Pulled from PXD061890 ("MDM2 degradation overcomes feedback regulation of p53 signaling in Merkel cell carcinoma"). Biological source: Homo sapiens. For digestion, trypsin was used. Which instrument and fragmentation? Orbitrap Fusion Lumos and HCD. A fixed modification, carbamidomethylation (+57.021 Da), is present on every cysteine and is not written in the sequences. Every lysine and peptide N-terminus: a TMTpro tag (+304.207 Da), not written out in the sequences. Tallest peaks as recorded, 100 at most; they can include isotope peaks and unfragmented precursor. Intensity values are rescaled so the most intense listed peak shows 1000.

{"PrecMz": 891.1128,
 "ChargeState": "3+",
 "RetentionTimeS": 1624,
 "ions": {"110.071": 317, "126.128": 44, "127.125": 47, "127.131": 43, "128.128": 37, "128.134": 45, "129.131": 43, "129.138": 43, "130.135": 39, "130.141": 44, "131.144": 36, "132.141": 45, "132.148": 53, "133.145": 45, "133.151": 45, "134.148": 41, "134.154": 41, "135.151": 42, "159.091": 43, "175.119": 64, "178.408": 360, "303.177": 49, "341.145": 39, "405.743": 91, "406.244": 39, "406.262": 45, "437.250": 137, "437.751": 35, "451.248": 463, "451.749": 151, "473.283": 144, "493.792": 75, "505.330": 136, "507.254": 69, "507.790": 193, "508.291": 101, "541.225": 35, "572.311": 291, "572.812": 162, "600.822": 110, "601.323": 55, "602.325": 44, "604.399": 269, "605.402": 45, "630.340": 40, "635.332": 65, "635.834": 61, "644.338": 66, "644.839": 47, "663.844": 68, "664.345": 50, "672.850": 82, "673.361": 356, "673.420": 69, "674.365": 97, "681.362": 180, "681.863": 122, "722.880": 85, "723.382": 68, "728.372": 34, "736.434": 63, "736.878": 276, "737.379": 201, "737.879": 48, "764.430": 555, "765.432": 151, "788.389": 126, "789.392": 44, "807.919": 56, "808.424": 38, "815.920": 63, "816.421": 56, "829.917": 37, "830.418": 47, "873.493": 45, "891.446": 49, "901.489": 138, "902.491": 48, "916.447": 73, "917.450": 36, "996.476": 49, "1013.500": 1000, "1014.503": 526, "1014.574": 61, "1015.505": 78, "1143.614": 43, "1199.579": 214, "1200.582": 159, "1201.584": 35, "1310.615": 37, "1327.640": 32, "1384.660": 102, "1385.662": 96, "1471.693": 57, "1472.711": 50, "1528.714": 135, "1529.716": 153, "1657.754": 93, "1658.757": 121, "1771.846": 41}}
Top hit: TVVCHLEGSGQWPQDAEAVQR (prob. 99%)
PTMs: only the fixed ones; Explained intensity: 84%; Bonds covered: 18 of 20; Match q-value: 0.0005; Neutral mass: 2670.317 Da; Termini: one end was not made by the enzyme
Ion assignments: 110.071 [imm(H)] | 126.128 [reporter] | 127.125 [reporter] | 127.131 [reporter] | 128.128 [reporter] | 128.134 [reporter] | 129.131 [reporter] | 129.138 [reporter] | 130.135 [reporter] | 130.141 [reporter] | 131.144 [reporter] | 132.141 [reporter] | 132.148 [reporter] | 133.145 [reporter] | 133.151 [reporter] | 134.148 [reporter] | 134.154 [reporter] | 135.151 [reporter] | 159.091 [imm(W)] | 175.119 [y1+] | 303.177 [y2+] | 341.145 [int(PQD)] | 406.262 [b1+] | 451.248 [b5++] | 451.749 [b5++ iso1] | 473.283 [y4+] | 505.330 [b2+] | 507.254 [y9++] | 507.790 [b6++] | 508.291 [b6++ iso1] | 541.225 [int(PQDAE)] | 572.311 [b7++] | 572.812 [b7++ iso1] | 600.822 [b8++] | 601.323 [b8++ iso1] | 604.399 [b3+] | 605.402 [b3+ iso1] | 635.332 [b9-H2O++] | 635.834 [b9-H2O++ iso1] | 644.338 [b9++] | 644.839 [b9++ iso1] | 663.844 [b10-H2O++] | 664.345 [b10-H2O++ iso1] | 672.850 [b10++] | 673.361 [y6+] | 674.365 [y6+ iso1] | 736.434 [a4+] | 736.878 [b11++] | 737.379 [b11++ iso1] | 737.879 [b11++ iso2] | 764.430 [b4+] | 765.432 [b4+ iso1] | 788.389 [y7+] | 789.392 [y7+ iso1] | 829.917 [b12++] | 830.418 [b12++ iso1] | 873.493 [a5+] | 901.489 [b5+] | 902.491 [b5+ iso1] | 916.447 [y8+] | 917.450 [y8+ iso1] | 996.476 [y9-NH3+] | 1013.500 [y9+] | 1014.503 [y9+ iso1] | 1014.574 [b6+] | 1015.505 [y9+ iso2] | 1143.614 [b7+] | 1199.579 [y10+] | 1200.582 [y10+ iso1] | 1201.584 [y10+ iso2] | 1310.615 [y11-NH3+] | 1327.640 [y11+] | 1384.660 [y12+] | 1385.662 [y12+ iso1] | 1471.693 [y13+] | 1528.714 [y14+] | 1529.716 [y14+ iso1] | 1657.754 [y15+] | 1658.757 [y15+ iso1]